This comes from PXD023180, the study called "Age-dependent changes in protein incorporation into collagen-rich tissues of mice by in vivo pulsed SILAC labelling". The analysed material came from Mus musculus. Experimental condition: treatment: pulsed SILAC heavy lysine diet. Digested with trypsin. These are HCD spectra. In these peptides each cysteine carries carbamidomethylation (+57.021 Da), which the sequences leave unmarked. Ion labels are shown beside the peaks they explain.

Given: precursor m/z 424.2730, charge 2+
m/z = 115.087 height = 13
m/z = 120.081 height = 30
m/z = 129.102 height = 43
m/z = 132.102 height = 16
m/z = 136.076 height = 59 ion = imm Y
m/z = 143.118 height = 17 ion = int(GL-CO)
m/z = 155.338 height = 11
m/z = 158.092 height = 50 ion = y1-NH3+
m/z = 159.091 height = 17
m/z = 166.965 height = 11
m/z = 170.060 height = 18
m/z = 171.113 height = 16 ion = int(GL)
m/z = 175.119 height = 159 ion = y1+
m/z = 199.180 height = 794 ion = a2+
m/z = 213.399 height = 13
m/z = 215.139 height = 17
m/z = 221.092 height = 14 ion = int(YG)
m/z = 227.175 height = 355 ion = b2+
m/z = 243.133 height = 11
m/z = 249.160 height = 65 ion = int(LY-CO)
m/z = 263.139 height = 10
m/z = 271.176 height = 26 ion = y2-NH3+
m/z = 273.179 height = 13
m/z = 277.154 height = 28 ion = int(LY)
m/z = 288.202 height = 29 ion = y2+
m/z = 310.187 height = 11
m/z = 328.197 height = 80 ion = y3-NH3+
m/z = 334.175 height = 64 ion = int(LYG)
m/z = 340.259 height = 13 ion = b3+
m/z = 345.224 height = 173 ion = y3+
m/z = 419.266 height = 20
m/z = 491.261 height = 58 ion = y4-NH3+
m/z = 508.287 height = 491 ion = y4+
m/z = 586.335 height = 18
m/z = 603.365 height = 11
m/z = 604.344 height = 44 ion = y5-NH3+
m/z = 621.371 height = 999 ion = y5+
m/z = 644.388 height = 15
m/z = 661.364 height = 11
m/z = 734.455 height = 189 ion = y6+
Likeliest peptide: LLLYGLR [very strong]
Chemical formula: C41H70N10O9
Intensity explained: 92%
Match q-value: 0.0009
Neutral mass: 846.531 Da
Order not shown by the fragments: none